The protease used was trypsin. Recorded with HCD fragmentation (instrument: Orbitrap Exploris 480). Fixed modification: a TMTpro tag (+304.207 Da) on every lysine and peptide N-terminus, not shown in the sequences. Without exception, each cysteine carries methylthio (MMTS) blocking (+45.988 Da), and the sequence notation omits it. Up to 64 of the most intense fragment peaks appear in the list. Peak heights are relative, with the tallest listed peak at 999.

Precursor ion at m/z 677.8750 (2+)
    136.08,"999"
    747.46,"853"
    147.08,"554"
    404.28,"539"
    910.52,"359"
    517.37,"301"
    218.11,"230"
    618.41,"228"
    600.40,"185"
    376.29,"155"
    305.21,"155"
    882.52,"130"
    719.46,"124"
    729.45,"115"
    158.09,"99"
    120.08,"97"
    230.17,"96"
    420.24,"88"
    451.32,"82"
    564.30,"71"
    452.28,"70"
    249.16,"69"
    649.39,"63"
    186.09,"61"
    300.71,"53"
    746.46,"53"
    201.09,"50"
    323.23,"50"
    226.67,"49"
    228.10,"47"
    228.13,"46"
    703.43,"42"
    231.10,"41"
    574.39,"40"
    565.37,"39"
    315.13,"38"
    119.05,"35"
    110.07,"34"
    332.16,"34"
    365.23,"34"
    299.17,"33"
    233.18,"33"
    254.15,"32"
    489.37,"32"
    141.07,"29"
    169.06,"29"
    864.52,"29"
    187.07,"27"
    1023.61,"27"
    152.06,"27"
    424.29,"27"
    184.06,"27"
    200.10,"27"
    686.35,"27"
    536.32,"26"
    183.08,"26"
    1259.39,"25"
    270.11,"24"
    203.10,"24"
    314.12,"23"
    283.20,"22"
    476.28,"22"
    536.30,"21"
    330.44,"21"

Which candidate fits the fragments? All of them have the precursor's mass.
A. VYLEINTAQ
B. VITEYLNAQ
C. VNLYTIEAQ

The answer is B. b and y ions with a match: 3 for A, 9 for B and 3 for C.

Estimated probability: 0.99
Peak assignments: Imm-Y at 136.08 | b4 at 747.46 | y1 at 147.08 | b1 at 404.28 | b5 at 910.52 | b2 at 517.37 | y2 at 218.11 | b3 at 618.41 | b3-H2O at 600.40 | a1 at 376.29 | tag ion at 305.21 | a5 at 882.52 | a4 at 719.46 | b4-H2O at 729.45 | int. NA-CO at 158.09 | int. NA at 186.09 | y2-NH3 at 201.09 | int. LN at 228.13 | int. TE at 231.10 | y3-NH3 at 315.13 | y3 at 332.16 | int. LNA at 299.17 | a2 at 489.37 | b6 at 1023.61 | y2-H2O at 200.10 | int. TE-CO at 203.10